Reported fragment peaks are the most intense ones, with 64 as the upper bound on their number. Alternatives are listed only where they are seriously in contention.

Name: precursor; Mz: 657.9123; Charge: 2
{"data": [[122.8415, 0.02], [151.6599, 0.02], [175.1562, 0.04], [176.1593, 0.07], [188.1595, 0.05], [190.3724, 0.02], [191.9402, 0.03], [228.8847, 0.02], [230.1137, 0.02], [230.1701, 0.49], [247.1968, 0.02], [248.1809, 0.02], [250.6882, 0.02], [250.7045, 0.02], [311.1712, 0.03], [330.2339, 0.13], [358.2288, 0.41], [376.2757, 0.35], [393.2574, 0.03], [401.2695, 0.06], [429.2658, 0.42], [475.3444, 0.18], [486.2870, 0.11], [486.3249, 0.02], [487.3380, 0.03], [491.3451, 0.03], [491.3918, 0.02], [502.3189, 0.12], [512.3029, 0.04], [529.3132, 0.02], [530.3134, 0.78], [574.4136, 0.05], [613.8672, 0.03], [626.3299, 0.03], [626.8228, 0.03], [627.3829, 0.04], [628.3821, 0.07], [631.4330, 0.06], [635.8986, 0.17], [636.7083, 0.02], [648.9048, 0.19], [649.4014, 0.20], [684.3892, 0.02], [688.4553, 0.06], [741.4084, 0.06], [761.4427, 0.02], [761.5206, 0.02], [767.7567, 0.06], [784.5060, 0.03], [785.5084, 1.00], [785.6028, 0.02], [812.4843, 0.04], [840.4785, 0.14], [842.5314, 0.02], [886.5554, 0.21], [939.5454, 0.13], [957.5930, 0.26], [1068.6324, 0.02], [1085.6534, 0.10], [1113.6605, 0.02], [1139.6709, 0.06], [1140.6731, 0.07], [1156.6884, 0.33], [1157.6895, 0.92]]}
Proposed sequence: (tmt)-QATPGGVVK(tmt) - 0.99
PTMs: a TMT 6/10/11-plex tag on the N-terminus and a TMT 6/10/11-plex tag on K9; Calculated monoisotopic mass: 1313.8073 Da; Explained intensity: 67%; Source protein: Large ribosomal subunit protein uL14 (rplN, A0AAX0JZF4); Residues: 45-53; Protein's organism: Lacticaseibacillus rhamnosus; Precursor neutral mass: 1313.810 Da; Residues whose order the peaks leave open: none
Peak assignments:
mz,ion
376.2757,y1
475.3444,y2
574.4136,y3
631.4330,y4
688.4553,y5
785.5084,y6
393.2574,y6(2+)
886.5554,y7
957.5930,y8
358.2288,b1
429.2658,b2
530.3134,b3
684.3892,b5
741.4084,b6
840.4785,b7
939.5454,b8
512.3029,b3-H2O
330.2339,a1
401.2695,a2
502.3189,a3
812.4843,a7
648.9048,precursor-H2O(2+)
649.4014,precursor-NH3(2+)
311.1712,int PGGV
230.1701,whole tag

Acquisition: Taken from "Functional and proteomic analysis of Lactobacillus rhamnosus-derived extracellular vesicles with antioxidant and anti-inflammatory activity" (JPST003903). Species: Lacticaseibacillus rhamnosus. Recorded for this sample: strain: BS-Pro-8 (KCTC 15876BP); material: bacterial vesicles (extracellular vesicles and cell-derived vesicles, pooled); method: TMT 6-plex, nano-LC C18, Orbitrap Exploris 480; tmt channels: extracellular vesicles and cell-derived vesicles. Proteolysis was carried out with trypsin. Peptide fragmentation: HCD.